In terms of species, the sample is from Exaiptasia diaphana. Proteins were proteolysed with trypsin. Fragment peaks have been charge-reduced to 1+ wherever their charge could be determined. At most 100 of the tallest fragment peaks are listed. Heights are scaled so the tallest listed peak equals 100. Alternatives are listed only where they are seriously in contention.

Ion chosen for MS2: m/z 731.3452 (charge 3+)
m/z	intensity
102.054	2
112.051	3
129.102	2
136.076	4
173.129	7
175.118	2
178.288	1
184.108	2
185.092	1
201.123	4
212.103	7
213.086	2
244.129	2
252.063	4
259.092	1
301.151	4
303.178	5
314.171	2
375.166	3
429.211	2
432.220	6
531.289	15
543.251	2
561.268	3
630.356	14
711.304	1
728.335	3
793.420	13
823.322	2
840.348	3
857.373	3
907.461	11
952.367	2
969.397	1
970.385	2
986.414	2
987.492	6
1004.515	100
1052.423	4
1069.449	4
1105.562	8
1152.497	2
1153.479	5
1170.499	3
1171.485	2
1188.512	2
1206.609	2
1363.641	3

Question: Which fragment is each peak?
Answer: 102.054 imm. E, 136.076 imm. Y, 173.129 a2, 175.118 y1, 184.108 internal-PN-CO, 201.123 b2, 212.103 internal-PN, 259.092 internal-EE, 303.178 y2, 375.166 internal-PNY, 429.211 b4, 432.220 y3, 531.289 y4, 543.251 b5, 630.356 y5, 711.304 b7-NH3, 728.335 b7, 793.420 y6, 840.348 b8-NH3, 857.373 b8, 907.461 y7, 969.397 b9-NH3, 986.414 b9, 987.492 y8-NH3, 1004.515 y8, 1069.449 b10-H2O, 1105.562 y9, 1170.499 b11-H2O, 1171.485 b11-NH3, 1188.512 b11, 1206.609 y10

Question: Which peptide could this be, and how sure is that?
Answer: SLNNNNAEETTPNYVVEQR (confidence 99%)

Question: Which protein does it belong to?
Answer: Uncharacterized protein (A0A913XKE9), residues 1042 to 1060; it is shared, with other genes numbering 1.

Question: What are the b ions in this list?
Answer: b2, b4, b5, b7, b8, b9 and b11.

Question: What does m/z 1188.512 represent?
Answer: Ion b11 is the peak at m/z 1188.512: the first 11 residues (SLNNNNAEETT), charge 1+.

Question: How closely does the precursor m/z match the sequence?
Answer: -0.2 ppm, based on a calculated m/z of 731.3453.